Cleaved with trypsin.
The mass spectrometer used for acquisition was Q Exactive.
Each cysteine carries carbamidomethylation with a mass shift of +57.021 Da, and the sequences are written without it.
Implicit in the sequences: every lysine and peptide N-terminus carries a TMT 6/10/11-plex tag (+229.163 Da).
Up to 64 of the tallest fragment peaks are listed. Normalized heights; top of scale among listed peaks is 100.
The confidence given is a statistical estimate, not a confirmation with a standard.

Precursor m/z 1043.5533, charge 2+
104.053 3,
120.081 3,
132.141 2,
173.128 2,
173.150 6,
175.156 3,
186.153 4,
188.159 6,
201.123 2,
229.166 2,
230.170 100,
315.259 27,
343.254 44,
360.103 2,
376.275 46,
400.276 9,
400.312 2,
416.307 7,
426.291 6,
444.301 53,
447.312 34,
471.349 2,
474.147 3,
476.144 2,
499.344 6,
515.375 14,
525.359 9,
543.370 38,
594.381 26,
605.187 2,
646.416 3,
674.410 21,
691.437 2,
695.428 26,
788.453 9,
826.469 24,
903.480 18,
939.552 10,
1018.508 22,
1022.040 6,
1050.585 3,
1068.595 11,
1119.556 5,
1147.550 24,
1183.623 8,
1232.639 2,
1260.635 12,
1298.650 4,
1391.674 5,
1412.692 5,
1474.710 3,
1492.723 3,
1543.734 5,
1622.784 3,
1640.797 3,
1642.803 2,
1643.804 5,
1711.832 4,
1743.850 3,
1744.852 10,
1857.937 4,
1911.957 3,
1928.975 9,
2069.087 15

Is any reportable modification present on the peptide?
Modifications to report: none.

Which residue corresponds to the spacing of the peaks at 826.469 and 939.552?
The spacing comes out at 113.083. That corresponds to leucine or isoleucine (L/I), residue mass 113.084.

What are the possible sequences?
* LTVMNDDEIMTFAK, almost certain

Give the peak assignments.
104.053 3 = immonium M,
120.081 3 = immonium F,
132.141 2 = ?,
173.128 2 = int. TV-CO,
173.150 6 = ?,
175.156 3 = ?,
186.153 4 = ?,
188.159 6 = ?,
201.123 2 = int. TV,
229.166 2 = ?,
230.170 100 = whole tag,
315.259 27 = a1,
343.254 44 = b1,
360.103 2 = int. DDE,
376.275 46 = y1,
400.276 9 = ?,
400.312 2 = ?,
416.307 7 = a2,
426.291 6 = b2-H2O,
444.301 53 = b2,
447.312 34 = y2,
471.349 2 = ?,
474.147 3 = int. NDDE,
476.144 2 = int. MNDD,
499.344 6 = ?,
515.375 14 = a3,
525.359 9 = b3-H2O,
543.370 38 = b3,
594.381 26 = y3,
605.187 2 = ?,
646.416 3 = a4,
674.410 21 = b4,
691.437 2 = ?,
695.428 26 = y4,
788.453 9 = b5,
826.469 24 = y5,
903.480 18 = b6,
939.552 10 = y6,
1018.508 22 = b7,
1022.040 6 = ?,
1050.585 3 = y7-H2O,
1068.595 11 = y7,
1119.556 5 = a8,
1147.550 24 = b8,
1183.623 8 = y8,
1232.639 2 = a9,
1260.635 12 = b9,
1298.650 4 = y9,
1391.674 5 = b10,
1412.692 5 = y10,
1474.710 3 = b11-H2O,
1492.723 3 = b11,
1543.734 5 = y11,
1622.784 3 = ?,
1640.797 3 = ?,
1642.803 2 = y12,
1643.804 5 = ?,
1711.832 4 = ?,
1743.850 3 = y13,
1744.852 10 = ?,
1857.937 4 = ?,
1911.957 3 = ?,
1928.975 9 = ?,
2069.087 15 = ?

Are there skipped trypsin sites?
No, none.

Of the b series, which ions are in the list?
b1, b2, b3, b4, b5, b6, b7, b8, b9, b10 and b11.